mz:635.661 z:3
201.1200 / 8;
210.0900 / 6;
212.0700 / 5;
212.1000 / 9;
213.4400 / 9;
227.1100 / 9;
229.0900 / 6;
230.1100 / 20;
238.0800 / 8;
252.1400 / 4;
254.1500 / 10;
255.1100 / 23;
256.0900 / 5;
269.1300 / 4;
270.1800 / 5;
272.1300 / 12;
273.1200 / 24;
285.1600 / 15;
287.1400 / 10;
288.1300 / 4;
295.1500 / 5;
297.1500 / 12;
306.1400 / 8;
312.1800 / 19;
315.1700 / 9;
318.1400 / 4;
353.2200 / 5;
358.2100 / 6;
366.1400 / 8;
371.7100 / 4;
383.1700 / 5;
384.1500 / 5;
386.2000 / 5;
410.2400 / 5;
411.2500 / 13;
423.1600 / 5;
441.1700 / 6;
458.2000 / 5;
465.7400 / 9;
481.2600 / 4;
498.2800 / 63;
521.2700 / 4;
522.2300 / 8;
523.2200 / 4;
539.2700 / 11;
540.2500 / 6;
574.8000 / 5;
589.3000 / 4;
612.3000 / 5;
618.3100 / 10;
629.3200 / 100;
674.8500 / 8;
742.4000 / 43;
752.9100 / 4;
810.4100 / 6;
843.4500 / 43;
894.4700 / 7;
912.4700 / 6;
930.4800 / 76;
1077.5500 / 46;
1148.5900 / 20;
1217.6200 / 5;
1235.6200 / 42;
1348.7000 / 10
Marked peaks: 312.1800 [y2 +HR], 411.2500 [y3 +V], 498.2800 [y4 +S], 629.3200 [y5 +M], 742.4000 [y6 +I], 371.7100 [y6^2], 843.4500 [y7 +T], 930.4800 [y8 +S], 465.7400 [y8^2], 1077.5500 [y9 +F], 539.2700 [y9^2], 1148.5900 [y10 +A], 574.8000 [y10^2], 1235.6200 [y11 +S], 618.3100 [y11^2], 1348.7000 [y12 +I], 674.8500 [y12^2], 752.9100 [y14^2 +GV], 273.1200 [b3 +GNT], 458.2000 [b5 +QG], 295.1500 [y2-NH3], 481.2600 [y4-NH3], 612.3000 [y5-NH3], 912.4700 [y8-H2O], 1217.6200 [y11-H2O], 255.1100 [b3-H2O], 256.0900 [b3-NH3], 383.1700 [b4-H2O], 384.1500 [b4-NH3], 441.1700 [b5-NH3], 540.2500 [b6-NH3], 810.4100 [b9-H2O], 270.1800 [int(GVI)]
Interpretation: GNTQGVISAFSTIMSVHR
Estimated probability: 99%
Share of listed intensity explained: 73%
Precursor neutral mass: 1903.961 Da
Stretches of unproven order: G1-T3, H17-R18

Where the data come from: The specimen is from Rattus norvegicus. Digestion protease: trypsin. Acquisition was done on Q Exactive HF-X.